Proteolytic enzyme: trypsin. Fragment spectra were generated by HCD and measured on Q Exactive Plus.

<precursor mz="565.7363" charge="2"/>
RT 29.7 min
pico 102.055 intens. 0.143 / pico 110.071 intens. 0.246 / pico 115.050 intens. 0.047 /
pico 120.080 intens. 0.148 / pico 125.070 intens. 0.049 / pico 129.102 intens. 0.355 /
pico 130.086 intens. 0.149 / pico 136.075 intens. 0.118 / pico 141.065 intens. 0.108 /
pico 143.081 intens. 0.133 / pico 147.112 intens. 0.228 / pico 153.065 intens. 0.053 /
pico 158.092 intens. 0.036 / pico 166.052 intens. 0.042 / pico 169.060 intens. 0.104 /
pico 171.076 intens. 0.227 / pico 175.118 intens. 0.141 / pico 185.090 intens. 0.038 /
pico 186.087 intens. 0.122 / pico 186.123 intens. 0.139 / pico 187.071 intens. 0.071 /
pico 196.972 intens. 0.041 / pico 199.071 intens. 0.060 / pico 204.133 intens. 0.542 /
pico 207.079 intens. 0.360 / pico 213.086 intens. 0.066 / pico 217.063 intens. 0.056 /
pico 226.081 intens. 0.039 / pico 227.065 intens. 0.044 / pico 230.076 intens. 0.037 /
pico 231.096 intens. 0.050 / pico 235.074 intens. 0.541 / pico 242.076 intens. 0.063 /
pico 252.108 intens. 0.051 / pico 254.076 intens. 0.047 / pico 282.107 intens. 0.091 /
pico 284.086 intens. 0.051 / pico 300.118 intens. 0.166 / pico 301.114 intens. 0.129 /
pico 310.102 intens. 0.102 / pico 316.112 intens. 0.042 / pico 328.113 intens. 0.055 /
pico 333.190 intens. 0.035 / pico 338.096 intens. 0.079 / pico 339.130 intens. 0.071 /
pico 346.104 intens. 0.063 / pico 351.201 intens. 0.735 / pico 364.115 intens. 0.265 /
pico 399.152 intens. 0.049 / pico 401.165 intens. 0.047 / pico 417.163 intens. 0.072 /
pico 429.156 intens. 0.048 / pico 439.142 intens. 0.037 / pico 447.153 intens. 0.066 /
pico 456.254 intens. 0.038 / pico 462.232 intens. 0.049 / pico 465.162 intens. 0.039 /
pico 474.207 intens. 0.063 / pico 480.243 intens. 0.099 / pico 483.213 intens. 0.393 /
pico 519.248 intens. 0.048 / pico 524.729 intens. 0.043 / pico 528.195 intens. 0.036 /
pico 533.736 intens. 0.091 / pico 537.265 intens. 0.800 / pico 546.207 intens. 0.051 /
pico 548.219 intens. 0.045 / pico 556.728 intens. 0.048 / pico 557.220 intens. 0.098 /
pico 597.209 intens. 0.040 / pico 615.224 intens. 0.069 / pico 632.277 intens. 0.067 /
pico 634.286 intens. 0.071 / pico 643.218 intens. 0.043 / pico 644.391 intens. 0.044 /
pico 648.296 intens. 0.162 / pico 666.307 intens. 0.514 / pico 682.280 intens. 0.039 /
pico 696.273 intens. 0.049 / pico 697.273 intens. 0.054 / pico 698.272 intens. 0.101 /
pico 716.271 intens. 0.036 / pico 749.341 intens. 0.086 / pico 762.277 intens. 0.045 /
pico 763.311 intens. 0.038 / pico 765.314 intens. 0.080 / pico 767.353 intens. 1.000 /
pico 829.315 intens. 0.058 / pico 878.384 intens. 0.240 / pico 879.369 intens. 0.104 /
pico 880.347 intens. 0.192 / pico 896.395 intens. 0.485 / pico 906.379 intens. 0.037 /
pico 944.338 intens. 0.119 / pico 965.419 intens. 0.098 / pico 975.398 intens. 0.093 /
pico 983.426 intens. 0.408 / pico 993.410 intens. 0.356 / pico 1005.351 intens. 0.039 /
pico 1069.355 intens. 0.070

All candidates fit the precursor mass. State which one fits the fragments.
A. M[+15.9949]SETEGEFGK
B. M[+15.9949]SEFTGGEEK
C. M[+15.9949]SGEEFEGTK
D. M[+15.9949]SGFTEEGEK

It is A, M[+15.9949]SETEGEFGK.

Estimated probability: 0.99
Matched peaks: 147.112 y1 +K; 204.133 y2 +G; 351.201 y3 +F; 480.243 y4 +E; 537.265 y5 +G; 666.307 y6 +E; 767.353 y7 +T; 896.395 y8 +E; 983.426 y9 +S; 235.074 b2 +M[+15.9949]S; 364.115 b3 +E; 465.162 b4 +T; 129.102 y1-H2O; 130.086 y1-NH3; 186.123 y2-H2O; 333.190 y3-H2O; 462.232 y4-H2O; 648.296 y6-H2O; 749.341 y7-H2O; 878.384 y8-H2O; 879.369 y8-NH3; 965.419 y9-H2O; 483.213 y9-H2O++; 171.076 b2-CH4SO; 217.063 b2-H2O; 300.118 b3-CH4SO; 346.104 b3-H2O; 401.165 b4-CH4SO; 447.153 b4-H2O; 716.271 b7-CH4SO; 207.079 a2; 533.736 prec-CH4SO++; 556.728 prec-H2O++; 557.220 prec-NH3++; 169.060 internal-EG-H2O; 187.071 internal-EG; 213.086 internal-ET-H2O; 231.096 internal-ET; 316.112 internal-EGE; 102.055 imm E; 120.080 imm F